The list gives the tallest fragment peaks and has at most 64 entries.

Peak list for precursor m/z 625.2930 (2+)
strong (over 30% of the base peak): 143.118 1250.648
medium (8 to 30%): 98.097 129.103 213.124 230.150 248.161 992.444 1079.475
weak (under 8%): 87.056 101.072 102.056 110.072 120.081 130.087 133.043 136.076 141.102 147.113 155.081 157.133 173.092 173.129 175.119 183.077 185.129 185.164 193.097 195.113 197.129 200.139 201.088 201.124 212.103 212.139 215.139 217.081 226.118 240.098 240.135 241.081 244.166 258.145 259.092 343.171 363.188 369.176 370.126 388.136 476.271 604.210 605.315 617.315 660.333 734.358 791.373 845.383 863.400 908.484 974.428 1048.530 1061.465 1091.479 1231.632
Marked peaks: imm(E) at 102.056, y1-H2O at 129.103, y1-NH3 at 130.087, a1 at 143.118, y1 at 147.113, SE internal at 217.081, a2 at 230.150, b2-H2O at 240.135, EE-H2O internal at 241.081, y2 at 248.161, b2 at 258.145, EE internal at 259.092, y3 at 363.188, b3-H2O at 369.176, EEE-H2O internal at 370.126, EEE internal at 388.136, y4 at 476.271, y5 at 605.315, y6 at 734.358, y7-H2O at 845.383, y7 at 863.400, y8-H2O at 974.428, y8 at 992.444, y9-H2O at 1061.465, y9 at 1079.475
Candidate: [Carbamidomethyl]-ISEEEELDTK (prob. 80%)
Neutral mass: 1248.571 Da

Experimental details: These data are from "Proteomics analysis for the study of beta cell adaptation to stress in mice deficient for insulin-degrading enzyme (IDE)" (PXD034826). Sample: Mus musculus. Conditions of this sample: strain: NOD; material: pancreatic islets. The peptides result from digestion with trypsin. Spectra from timsTOF. Fragment peaks have been charge-reduced to 1+ wherever their charge could be determined.